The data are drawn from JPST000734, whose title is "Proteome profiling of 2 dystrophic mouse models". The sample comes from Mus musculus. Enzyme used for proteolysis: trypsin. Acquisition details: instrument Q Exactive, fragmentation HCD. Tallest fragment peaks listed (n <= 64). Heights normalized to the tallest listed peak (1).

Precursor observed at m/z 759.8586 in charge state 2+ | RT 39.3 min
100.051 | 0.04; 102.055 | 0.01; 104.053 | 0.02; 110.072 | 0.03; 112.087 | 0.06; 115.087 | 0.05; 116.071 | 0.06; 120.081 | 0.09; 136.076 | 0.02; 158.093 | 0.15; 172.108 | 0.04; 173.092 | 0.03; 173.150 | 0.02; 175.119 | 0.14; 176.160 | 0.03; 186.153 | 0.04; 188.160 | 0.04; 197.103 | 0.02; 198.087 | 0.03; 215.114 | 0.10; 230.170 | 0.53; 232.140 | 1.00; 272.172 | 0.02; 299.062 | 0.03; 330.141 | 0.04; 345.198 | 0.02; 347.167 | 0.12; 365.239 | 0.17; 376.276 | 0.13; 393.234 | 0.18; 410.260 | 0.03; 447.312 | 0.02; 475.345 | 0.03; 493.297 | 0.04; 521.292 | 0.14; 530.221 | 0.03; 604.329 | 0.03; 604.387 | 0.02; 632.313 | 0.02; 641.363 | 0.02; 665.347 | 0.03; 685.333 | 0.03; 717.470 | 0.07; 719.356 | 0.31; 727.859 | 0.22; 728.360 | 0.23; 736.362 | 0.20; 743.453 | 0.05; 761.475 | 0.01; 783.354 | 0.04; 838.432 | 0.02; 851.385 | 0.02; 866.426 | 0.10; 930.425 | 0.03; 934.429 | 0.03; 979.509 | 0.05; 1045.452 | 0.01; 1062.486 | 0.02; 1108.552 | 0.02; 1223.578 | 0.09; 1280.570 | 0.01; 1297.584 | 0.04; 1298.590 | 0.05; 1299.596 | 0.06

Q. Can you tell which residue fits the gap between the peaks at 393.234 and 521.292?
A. Peak-to-peak difference 128.058; matches glutamine (Q), residue mass 128.059.

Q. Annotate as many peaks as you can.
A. 175.119 y1; 232.140 y2; 347.167 y3; 736.362 y6; 851.385 y7; 393.234 b1; 521.292 b2; 783.354 b4; 930.425 b5; 158.093 y1-NH3; 215.114 y2-NH3; 330.141 y3-NH3; 934.429 y8-CH4SO; 1062.486 y9-CH4SO; 604.329 b3-CH4SO; 719.356 b4-CH4SO; 866.426 b5-CH4SO; 979.509 b6-CH4SO; 1108.552 b7-CH4SO; 1223.578 b8-CH4SO; 365.239 a1; 493.297 a2; 727.859 prec-CH4SO 2+; 104.053 Imm-M; 112.087 Imm-R-NH3; 120.081 Imm-F; 136.076 Imm-Y; 230.170 whole tag; 728.360 prec-CH4SO 2+ isotope

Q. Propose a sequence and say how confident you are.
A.
#1 (tmt)-YQM(ox)DFLQ(deam)DGR: 0.98